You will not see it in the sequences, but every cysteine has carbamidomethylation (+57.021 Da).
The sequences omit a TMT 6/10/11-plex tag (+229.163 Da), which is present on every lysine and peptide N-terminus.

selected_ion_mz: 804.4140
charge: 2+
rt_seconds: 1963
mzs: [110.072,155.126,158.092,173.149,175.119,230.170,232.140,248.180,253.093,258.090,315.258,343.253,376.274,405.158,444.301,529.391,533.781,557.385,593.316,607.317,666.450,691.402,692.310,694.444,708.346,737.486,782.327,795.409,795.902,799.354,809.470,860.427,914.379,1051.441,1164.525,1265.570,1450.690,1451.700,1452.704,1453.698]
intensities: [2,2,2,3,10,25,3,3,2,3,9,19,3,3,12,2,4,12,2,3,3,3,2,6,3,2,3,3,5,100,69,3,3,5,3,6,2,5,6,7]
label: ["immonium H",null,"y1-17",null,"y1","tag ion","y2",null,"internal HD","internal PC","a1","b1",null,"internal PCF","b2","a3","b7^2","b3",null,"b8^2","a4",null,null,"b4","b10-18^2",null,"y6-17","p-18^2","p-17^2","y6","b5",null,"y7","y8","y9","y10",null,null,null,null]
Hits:
  LTLHDPCFYGR - firm
Modified residues: only the fixed ones; Theoretical neutral mass: 1606.8129 Da; Mass error: +0.3 ppm; Matched intensity: 88%; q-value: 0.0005; Measured neutral mass: 1606.813 Da; Residues the ladder does not order: P6-C7

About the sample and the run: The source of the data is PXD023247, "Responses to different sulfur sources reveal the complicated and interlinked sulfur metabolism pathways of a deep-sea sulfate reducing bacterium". Origin (species): Oceanidesulfovibrio marinus. Protease used: trypsin. The spectra come from Q Exactive Plus, and fragmentation was by HCD.